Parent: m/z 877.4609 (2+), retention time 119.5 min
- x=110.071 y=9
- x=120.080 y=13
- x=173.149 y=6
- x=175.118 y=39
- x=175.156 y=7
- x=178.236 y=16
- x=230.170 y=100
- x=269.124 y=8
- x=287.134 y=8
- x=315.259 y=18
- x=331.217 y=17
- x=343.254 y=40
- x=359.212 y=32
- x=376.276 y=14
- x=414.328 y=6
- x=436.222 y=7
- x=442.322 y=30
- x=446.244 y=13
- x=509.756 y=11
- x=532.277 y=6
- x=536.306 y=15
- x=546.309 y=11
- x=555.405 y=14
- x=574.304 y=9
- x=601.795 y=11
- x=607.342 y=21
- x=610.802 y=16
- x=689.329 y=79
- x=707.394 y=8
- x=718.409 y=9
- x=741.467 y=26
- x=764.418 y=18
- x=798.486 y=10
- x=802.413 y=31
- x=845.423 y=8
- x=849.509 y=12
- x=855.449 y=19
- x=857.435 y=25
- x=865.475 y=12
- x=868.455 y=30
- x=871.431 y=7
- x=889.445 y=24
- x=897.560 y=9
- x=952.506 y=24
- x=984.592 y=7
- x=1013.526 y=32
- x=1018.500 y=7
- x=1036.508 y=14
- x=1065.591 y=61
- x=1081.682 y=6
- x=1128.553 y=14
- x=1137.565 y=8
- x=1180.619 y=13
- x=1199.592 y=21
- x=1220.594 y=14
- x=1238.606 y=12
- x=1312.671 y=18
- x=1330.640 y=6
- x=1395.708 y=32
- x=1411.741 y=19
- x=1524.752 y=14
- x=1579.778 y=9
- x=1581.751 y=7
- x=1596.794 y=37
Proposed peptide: [+229.1629]-ESQDISFTTLVER [0.99]
PTMs: a TMT 6/10/11-plex tag on the N-terminus | Molecular formula: C73[13C]4H125N18[15N]O27 | Precursor error: -1.4 ppm | Share of listed intensity explained: 52% | Bond coverage: 10 of 12 | Protein match: glutamine--fructose-6-phosphate transaminase (isomerizing) (GFPT1, A0ABI7ZBA2) | Position in protein: 192-204 | Taxon: Felis catus | Precursor neutral mass: 1752.907 Da
Interpreted peaks: y1+ (175.12) | y6+ (718.41) | y7+ (865.48) | y8+ (952.51) | y9+ (1065.59) | y10+ (1180.62) | y12+ (1395.71) | b1+ (359.21) | b2+ (446.24) | b3+ (574.30) | b4+ (689.33) | b5+ (802.41) | b6+ (889.45) | b7+ (1036.51) | b8+ (1137.57) | b9+ (1238.61) | y2-NH3+ (287.13) | b6-H2O+ (871.43) | b7-H2O+ (1018.50) | b9-H2O+ (1220.59) | a1+ (331.22) | a3+ (546.31) | precursor-H2O++ (868.46) | immonium F (120.08) | tag ion (230.17)

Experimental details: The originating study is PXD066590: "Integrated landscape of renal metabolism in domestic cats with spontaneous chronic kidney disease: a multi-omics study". The specimen is from Felis catus. The sample was digested using trypsin. The mass spectrometer was Orbitrap Fusion Lumos.